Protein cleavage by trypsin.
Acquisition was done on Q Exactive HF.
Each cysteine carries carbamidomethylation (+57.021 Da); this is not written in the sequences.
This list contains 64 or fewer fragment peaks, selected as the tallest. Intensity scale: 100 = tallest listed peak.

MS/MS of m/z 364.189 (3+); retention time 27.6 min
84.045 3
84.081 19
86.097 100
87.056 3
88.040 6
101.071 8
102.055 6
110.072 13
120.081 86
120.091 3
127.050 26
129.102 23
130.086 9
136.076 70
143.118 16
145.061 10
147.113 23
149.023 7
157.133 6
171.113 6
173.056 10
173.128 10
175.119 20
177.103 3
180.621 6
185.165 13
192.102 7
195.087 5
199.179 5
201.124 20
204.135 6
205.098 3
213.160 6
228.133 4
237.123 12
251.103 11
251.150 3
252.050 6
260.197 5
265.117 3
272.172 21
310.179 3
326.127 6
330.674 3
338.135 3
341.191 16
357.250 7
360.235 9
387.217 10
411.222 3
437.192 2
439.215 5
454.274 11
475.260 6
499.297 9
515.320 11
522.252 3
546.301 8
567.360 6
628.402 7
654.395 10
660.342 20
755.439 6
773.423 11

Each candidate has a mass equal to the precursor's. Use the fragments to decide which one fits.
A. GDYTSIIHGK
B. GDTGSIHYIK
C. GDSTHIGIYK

A, i.e. GDYTSIIHGK. Matching the b and y ions to the spectrum gives 8 for A, 3 for B and 3 for C.

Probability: 99%
Identified fragments: 147.113: y1, 204.135: y2, 341.191: y3, 454.274: y4, 567.360: y5, 654.395: y6, 755.439: y7, 173.056: b2, 129.102: y1-H2O, 130.086: y1-NH3, 145.061: a2, 84.081: Imm-K-NH3, 86.097: Imm-L/I, 88.040: Imm-D, 110.072: Imm-H, 136.076: Imm-Y